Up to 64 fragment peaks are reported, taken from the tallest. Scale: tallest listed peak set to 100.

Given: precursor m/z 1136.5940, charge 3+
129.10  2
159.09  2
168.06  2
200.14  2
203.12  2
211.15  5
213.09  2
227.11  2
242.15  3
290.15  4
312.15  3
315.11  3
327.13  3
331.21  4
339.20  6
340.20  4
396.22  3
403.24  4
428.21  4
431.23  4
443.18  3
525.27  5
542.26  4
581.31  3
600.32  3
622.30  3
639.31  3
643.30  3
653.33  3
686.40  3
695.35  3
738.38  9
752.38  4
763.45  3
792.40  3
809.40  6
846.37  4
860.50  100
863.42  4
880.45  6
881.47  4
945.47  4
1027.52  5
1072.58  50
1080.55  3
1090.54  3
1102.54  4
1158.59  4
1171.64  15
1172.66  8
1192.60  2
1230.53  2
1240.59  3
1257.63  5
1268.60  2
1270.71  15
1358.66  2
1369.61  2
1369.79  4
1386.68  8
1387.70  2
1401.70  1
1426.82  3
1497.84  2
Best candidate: ALQDPNVAAFMVEPIQGEAGVVVPDPGYLVGVR
Assignment confidence: confident
Other possibilities: none found
Modified residues: none
Monoisotopic mass: 3406.7595 Da
Precursor mass error: +0.2 ppm
Matched intensity: 71%
Bonds covered: 17 of 32
Precursor neutral mass: 3406.760 Da
Order taken from the database: A1-D4, M11-V12, P14-E18, P24-D25, G27-V30, G31-R33
Identified fragments:
| m/z | ion |
|---|---|
| 331.21 | y(3) |
| 763.45 | y(7) |
| 860.50 | y(8) |
| 1072.58 | y(10) |
| 1171.64 | y(11) |
| 1270.71 | y(12) |
| 1369.79 | y(13) |
| 1426.82 | y(14) |
| 1497.84 | y(15) |
| 428.21 | b(4) |
| 525.27 | b(5) |
| 639.31 | b(6) |
| 738.38 | b(7) |
| 880.45 | b(9) |
| 1027.52 | b(10) |
| 1257.63 | b(12) |
| 1386.68 | b(13) |
| 792.40 | b(8)-NH3 |
| 863.42 | b(9)-NH3 |
| 1240.59 | b(12)-NH3 |
| 213.09 | internal-DP |
| 242.15 | internal-LQ |
| 290.15 | internal-AAF |
| 327.13 | internal-DPN |
| 339.20 | internal-PIQ |
| 431.23 | internal-PGYL |

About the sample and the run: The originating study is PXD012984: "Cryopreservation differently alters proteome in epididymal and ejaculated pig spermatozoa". Organism(s): Sus scrofa domesticus. Experimental condition: material: spermatozoa. The protein sample was treated with trypsin for digestion. MS used: TripleTOF 5600.